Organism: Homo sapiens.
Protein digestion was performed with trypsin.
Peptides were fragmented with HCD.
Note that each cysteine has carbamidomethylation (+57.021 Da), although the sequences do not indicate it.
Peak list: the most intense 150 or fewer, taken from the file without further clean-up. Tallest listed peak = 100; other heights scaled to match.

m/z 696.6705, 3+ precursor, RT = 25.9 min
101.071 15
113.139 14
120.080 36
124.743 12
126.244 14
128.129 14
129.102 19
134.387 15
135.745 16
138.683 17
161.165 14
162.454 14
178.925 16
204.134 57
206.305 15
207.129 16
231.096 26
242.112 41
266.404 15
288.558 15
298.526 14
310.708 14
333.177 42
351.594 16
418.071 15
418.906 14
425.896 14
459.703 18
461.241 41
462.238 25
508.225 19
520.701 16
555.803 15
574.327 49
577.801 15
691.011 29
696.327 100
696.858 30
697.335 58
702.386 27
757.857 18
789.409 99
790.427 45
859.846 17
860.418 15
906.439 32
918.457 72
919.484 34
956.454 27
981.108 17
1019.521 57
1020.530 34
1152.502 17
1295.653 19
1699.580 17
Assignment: (+43.01)-AQEHKREFTESQLQEGK
Posterior probability: 0.90
Modified residues: carbamylation on the N-terminus
Chemical formula: C87H138N28O32
Theoretical neutral mass: 2087.0032 Da
Precursor error: -6.5 ppm
Matched intensity: 43%
Cleavages seen: 9 of 16
Neutral mass: 2086.990 Da
Residues the ladder does not order: A1-H4, K5-F8, G16-K17
Peak assignments: Q immonium = 101.071; F immonium = 120.080; y1-H2O = 129.102; y2 = 204.134; y3 = 333.177; y4 = 461.241; y5 = 574.327; parent-NH3+++ = 691.011; y6 = 702.386; b12++ = 757.857; y7 = 789.409; y13++ = 790.427; y8 = 918.457; y9 = 1019.521; y9 isotope = 1020.530